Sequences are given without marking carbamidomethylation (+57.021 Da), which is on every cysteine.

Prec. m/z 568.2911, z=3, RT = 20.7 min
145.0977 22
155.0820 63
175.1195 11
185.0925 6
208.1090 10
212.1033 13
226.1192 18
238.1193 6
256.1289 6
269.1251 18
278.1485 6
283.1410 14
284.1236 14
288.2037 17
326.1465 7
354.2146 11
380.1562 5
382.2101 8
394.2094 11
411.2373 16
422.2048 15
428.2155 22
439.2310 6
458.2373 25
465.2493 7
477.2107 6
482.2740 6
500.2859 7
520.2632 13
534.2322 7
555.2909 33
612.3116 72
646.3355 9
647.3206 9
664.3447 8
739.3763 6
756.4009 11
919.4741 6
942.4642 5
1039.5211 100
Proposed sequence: not identified

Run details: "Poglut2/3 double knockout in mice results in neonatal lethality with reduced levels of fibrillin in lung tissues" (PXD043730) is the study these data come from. Derived from Mus musculus. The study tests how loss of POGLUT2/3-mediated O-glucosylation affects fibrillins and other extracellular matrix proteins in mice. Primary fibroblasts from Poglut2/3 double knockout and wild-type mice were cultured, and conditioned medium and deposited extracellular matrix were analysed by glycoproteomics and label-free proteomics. Digested with trypsin. MS/MS on Q Exactive, fragmentation by HCD.